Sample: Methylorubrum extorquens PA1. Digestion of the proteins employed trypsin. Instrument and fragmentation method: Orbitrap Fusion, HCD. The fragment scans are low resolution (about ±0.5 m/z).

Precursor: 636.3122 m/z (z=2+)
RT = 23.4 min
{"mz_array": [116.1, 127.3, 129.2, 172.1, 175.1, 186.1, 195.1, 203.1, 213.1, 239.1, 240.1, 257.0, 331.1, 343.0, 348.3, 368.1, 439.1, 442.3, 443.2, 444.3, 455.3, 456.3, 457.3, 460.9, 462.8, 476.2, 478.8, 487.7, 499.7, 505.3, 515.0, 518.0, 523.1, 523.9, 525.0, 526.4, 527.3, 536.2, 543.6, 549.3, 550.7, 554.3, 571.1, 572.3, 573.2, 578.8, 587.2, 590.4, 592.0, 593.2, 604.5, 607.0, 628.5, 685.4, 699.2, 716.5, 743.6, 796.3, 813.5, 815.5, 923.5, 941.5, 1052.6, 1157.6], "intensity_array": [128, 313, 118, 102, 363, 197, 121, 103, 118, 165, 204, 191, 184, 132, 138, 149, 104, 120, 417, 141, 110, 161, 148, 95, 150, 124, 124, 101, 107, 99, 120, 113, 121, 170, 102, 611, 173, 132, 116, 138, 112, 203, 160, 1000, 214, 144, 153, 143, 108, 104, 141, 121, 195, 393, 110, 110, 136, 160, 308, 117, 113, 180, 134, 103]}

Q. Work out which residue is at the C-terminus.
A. Proline, symbol P.

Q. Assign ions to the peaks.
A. 116.1 -> y1, 443.2 -> y4, 572.3 -> y5, 685.4 -> y6, 813.5 -> y7, 941.5 -> y8, 203.1 -> b2, 331.1 -> b3, 587.2 -> b5, 213.1 -> y2-NH3, 368.1 -> y3-H2O, 923.5 -> y8-H2O, 526.4 -> y9-H2O(2+), 175.1 -> a2, 444.3 -> y4 iso1, 573.2 -> y5 iso1

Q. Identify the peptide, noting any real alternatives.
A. AMQQQIEGRNP
ID confidence: very strong

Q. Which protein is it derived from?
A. Outer-membrane lipoprotein carrier protein LolA (KEC54_22675, A0AAX3WCF8), residues 305 to 315 (other genes whose proteins hold it: 1).

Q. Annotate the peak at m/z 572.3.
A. What appears at m/z 572.3 is y5, namely the last 5 residues (EGRNP), charge 1+.

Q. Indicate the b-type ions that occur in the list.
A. b2, b3 and b5.